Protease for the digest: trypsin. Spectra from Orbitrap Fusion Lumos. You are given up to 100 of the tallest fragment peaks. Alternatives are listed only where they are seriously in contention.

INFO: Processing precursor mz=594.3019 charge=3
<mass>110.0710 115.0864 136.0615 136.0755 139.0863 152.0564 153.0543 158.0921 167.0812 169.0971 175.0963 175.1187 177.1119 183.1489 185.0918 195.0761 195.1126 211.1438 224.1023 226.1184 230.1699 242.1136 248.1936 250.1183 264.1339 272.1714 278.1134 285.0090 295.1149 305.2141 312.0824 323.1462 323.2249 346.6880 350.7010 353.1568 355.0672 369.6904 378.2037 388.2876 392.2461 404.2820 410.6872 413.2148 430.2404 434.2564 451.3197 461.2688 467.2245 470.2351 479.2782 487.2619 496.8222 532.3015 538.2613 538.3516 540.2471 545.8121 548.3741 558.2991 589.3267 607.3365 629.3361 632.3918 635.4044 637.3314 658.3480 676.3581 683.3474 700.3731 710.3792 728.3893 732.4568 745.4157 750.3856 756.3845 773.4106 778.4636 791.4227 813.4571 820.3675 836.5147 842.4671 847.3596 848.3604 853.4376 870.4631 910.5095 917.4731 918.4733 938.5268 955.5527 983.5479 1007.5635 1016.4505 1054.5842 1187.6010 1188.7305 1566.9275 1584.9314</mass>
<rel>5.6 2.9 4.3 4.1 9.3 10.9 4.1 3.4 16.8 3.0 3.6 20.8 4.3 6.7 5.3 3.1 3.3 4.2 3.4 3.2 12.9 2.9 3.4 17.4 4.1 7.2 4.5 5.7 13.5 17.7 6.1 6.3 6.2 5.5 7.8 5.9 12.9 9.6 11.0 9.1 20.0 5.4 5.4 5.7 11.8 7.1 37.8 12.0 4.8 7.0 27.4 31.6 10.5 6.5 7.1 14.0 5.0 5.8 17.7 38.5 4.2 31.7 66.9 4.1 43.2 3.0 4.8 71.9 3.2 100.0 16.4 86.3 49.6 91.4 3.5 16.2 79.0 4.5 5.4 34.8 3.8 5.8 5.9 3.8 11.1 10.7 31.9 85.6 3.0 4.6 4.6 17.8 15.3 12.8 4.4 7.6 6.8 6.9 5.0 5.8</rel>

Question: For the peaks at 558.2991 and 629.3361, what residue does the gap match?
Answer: The observed gap, 71.0370, agrees with the residue mass of alanine (A), 71.0371.

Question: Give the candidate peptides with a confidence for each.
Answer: (tmtpro)-SSQS(ph)PPLAAAGPSAR, almost certain, 99%

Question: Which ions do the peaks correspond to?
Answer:
700.3731	y8+
910.5095	y10+
773.4106	b5-H3PO4+
676.3581	b4-H3PO4+
629.3361	y7+
558.2991	y6+
813.4571	y9+
870.4631	b6-H3PO4+
607.3365	b3+
487.2619	y5+
479.2782	b2+
175.1187	y1+
392.2461	b1+
305.2141	whole tag
167.0812	internal-PS-H2O
983.5479	b7-H3PO4+
1007.5635	y11+
461.2688	b2-H2O+
430.2404	y4+
1054.5842	b8-H3PO4+
470.2351	y5-NH3+
183.1489	internal-PL-CO
413.2148	y4-NH3+
185.0918	internal-PS
211.1438	internal-PL
589.3267	b3-H2O+
224.1023	internal-GPS-H2O
158.0921	y1-NH3+
195.1126	internal-PP
683.3474	y8-NH3+
226.1184	internal-AGP
242.1136	internal-GPS

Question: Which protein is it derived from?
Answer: E3 ubiquitin-protein ligase TTC3 (Ttc3, O88196), residues 1900 to 1914.

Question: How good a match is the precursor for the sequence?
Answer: -0.1 ppm, based on a calculated m/z of 594.3020.

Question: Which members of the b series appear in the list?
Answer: b1, b2 and b3.

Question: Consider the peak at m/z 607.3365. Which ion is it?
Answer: The peak at m/z 607.3365 comes from b3+, that is, the first 3 residues (SSQ), charge 1+.